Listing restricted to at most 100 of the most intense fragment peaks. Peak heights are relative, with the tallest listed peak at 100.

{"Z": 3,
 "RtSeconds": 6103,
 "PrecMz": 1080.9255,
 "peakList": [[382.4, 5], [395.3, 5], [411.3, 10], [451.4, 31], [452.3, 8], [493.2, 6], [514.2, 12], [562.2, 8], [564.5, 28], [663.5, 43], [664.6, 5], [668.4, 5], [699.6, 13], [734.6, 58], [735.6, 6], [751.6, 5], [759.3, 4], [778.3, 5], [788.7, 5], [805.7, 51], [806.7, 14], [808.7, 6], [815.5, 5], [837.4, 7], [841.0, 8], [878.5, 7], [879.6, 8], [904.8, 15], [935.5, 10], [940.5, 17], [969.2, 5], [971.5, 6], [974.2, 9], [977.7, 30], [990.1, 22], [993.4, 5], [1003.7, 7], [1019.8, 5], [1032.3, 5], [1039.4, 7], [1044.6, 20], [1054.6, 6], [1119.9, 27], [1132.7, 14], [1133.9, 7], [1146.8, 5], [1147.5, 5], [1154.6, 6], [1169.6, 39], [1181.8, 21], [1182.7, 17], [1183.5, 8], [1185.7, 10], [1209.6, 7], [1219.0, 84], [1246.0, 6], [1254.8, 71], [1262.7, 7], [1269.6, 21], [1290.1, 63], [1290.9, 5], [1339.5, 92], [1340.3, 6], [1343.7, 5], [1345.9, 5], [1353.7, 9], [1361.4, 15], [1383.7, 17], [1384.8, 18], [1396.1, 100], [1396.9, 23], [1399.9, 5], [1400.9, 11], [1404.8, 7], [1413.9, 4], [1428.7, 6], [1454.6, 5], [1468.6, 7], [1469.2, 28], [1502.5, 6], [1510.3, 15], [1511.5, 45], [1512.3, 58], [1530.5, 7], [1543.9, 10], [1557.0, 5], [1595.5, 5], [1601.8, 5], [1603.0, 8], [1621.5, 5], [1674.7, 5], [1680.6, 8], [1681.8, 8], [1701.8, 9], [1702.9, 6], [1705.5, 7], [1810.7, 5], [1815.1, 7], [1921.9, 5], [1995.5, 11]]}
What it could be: {"(+304.21)-NAM(+15.99)QIVGFSDPEAESVLEVVAAVLK(+304.21)": "almost certain"}
Mods: an iTRAQ 8-plex tag on the N-terminus, oxidation on M3 and an iTRAQ 8-plex tag on K25
Elemental formula: C130[13C]14H238N34[15N]2O45S
Backbone bonds with an ion: 13 of 24
Measured neutral mass: 3239.755 Da
Order not fixed by the main ion series: N1-I5, G7-F8, S9-D10, P11-A13, E14-V16, L17-E18
Peak identities: 451.4 = y1; 452.3 = y1 13C; 564.5 = y2; 663.5 = y3; 664.6 = y3 13C; 734.6 = y4; 735.6 = y4 13C; 788.7 = y5-17; 805.7 = y5 or b12(2+); 841.0 = b13(2+); 878.5 = b5; 904.8 = y6; 977.7 = b6; 1003.7 = y7; 1119.9 = b18(2+); 1132.7 = y19(2+); 1181.8 = b8; 1182.7 = b8 13C; 1219.0 = b20(2+); 1246.0 = y9; 1290.1 = b22(2+); 1339.5 = b23(2+); 1383.7 = b10; 1384.8 = b10 13C; 1396.1 = b24(2+)

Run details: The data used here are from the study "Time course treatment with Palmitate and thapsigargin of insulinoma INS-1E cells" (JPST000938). The sample material stems from Rattus rattus. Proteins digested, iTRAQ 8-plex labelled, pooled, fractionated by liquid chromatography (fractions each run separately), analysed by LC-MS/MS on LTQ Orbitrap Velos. Sample conditions: material: INS-1E insulinoma cells; strain: INS-1E. enzyme=trypsin. Fragment spectra were generated by CID and measured on LTQ Orbitrap Velos. Low-resolution MS/MS; allow 0.5 m/z on fragment masses.